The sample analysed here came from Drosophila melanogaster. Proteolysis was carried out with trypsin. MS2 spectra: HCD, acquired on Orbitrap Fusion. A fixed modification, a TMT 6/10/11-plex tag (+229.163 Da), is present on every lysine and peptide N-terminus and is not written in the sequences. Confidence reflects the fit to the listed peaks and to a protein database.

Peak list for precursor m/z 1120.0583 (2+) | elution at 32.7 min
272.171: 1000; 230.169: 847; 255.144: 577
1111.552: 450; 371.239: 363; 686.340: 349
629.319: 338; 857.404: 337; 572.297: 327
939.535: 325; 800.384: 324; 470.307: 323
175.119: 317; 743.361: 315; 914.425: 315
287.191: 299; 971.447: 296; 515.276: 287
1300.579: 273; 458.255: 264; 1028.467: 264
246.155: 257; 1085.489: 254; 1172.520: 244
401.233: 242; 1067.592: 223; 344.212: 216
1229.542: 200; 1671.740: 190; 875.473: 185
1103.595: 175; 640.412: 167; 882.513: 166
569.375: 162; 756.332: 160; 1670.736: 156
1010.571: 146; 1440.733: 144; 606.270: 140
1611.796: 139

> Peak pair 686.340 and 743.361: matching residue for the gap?
Gap 57.021: glycine (G), residue mass 57.021.

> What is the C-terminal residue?
R (arginine).

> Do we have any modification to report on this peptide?
Modifications to report: none.

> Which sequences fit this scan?
GGGGGGGGGGGGGGGSGAGGGGAAVVVPR (almost certain)

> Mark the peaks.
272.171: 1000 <y2>; 230.169: 847 <intact tag>; 255.144: 577 <y2-NH3>
1111.552: 450 <precursor-NH3 2+>; 371.239: 363 <y3>; 686.340: 349 <b8>
629.319: 338 <b7>; 857.404: 337 <b11>; 572.297: 327 <b6>
939.535: 325 <y11>; 800.384: 324 <b10>; 470.307: 323 <y4>
175.119: 317 <y1>; 743.361: 315 <b9>; 914.425: 315 <b12>
287.191: 299 <b1>; 971.447: 296 <b13>; 515.276: 287 <b5>
1300.579: 273 <b18>; 458.255: 264 <b4>; 1028.467: 264 <b14>
246.155: 257 <none>; 1085.489: 254 <b15>; 1172.520: 244 <b16>
401.233: 242 <b3>; 1067.592: 223 <y13>; 344.212: 216 <b2>
1229.542: 200 <b17>; 1671.740: 190 <b24 iso1>; 875.473: 185 <none>
1103.595: 175 <none>; 640.412: 167 <y6>; 882.513: 166 <y10>
569.375: 162 <y5>; 756.332: 160 <none>; 1670.736: 156 <b24>
1010.571: 146 <y12>; 1440.733: 144 <none>; 606.270: 140 <none>
1611.796: 139 <none>

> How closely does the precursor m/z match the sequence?
With a calculated m/z of 1120.0599, the error comes to -1.4 ppm.

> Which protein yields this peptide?
Cuticular protein 49Ab (Cpr49Ab, A1Z8Y3), residues 94 to 122; number of other genes with the same peptide: 1.

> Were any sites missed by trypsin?
It has none.

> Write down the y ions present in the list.
y1, y2, y3, y4, y5, y6, y10, y11, y12 and y13.